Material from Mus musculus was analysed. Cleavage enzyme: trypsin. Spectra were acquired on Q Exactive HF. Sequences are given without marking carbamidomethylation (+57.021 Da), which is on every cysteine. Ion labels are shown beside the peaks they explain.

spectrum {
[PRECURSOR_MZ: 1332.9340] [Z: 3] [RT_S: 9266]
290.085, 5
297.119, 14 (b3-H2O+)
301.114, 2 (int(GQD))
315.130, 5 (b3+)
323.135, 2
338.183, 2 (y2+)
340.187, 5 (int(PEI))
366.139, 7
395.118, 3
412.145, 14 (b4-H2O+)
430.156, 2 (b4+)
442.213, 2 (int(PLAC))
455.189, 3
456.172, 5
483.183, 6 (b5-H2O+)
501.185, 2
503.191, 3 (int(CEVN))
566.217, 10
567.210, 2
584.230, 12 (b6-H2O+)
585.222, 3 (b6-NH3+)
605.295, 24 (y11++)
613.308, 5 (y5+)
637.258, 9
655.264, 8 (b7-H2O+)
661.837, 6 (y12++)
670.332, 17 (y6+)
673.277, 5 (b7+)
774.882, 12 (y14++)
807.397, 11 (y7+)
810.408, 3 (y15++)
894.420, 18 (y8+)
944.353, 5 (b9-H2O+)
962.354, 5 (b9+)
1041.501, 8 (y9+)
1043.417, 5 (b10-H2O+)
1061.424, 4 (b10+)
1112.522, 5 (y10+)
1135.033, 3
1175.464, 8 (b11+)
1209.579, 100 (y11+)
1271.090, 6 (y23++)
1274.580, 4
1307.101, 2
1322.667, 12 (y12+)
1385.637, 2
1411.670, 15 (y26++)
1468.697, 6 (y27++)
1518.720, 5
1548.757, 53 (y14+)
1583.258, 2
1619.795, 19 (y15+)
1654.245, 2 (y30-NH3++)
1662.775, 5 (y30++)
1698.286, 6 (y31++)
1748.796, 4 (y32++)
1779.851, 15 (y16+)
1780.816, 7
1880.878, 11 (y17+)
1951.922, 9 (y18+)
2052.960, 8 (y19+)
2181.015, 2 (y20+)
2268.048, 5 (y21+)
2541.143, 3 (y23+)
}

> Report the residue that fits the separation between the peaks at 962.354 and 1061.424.
The difference is 99.070, which corresponds to valine (V), residue mass 99.068.

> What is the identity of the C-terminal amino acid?
Residue: arginine (R).

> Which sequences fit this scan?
{"EGQDATACEVNPLACLSQTATCAPEIPAFSHGGFAYR": 0.99}